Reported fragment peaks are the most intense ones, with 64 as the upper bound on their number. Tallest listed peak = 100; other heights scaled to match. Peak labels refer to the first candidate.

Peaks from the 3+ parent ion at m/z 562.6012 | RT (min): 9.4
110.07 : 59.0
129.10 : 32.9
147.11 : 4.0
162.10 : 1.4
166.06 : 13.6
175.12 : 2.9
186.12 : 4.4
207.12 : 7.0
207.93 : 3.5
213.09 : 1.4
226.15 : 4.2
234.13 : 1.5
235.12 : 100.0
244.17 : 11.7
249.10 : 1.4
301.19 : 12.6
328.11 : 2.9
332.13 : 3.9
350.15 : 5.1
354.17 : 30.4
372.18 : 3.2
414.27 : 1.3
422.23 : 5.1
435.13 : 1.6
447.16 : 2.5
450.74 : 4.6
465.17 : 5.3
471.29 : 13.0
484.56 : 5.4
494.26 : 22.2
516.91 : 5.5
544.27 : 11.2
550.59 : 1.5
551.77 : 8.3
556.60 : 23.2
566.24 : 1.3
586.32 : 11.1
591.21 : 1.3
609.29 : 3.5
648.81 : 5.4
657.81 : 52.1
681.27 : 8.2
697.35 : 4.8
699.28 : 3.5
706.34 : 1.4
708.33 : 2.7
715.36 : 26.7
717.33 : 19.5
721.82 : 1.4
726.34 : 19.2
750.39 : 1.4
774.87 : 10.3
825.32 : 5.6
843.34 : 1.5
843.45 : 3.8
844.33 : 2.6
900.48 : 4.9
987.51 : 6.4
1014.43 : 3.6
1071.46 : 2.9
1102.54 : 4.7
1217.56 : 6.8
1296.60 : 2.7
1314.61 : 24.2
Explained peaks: y1 (147.11), y2 (244.17), y3 (301.19), y4 (414.27), y5 (471.29), y6 (586.32), y7 (715.36), y8 (843.45), y8++ (422.23), y9 (900.48), y9++ (450.74), y10 (987.51), y10++ (494.26), y11 (1102.54), y11++ (551.77), y12 (1217.56), y12++ (609.29), y13 (1314.61), y13++ (657.81), y14++ (726.34), y14+++ (484.56), y15++ (774.87), y15+++ (516.91), b2 (235.12), b3 (372.18), b6 (699.28), b6++ (350.15), b8 (843.34), b14++ (721.82), y1-H2O (129.10), y2-H2O (226.15), y7-H2O (697.35), y13-H2O (1296.60), y13-H2O++ (648.81), y14-H2O++ (717.33), b3-H2O (354.17), b5-H2O (566.24), b6-H2O (681.27), b8-H2O (825.32), a2 (207.12), precursor-H2O+++ (556.60), int GK (186.12), int PD (213.09), int PDD (328.11), int HPDD (465.17), Imm-H (110.07)
Interpretation: HPHPDDSGKEDGLGPK [secure]
Chemical formula: C71H108N22O26
Precursor mass error: +0.7 ppm
Share of listed intensity explained: 91%
Bonds covered: 15 of 15
Protein match: RNA-binding protein 20 (RBM20, Q5T481)
Location: 795-810
Protein's organism: Homo sapiens
Measured neutral mass: 1684.782 Da
Residues whose order the peaks leave open: none

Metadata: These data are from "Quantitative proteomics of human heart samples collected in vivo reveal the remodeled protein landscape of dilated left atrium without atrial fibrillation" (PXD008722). The sample was prepared from Homo sapiens. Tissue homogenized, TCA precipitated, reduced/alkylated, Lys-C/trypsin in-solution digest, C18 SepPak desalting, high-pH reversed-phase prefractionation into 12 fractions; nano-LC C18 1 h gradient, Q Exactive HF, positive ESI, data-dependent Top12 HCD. Sample conditions: material: right atrium biopsy; clinical group: mitral valve regurgitation; fraction: 6. Proteolytic enzyme: trypsin. Fragmentation was carried out by HCD.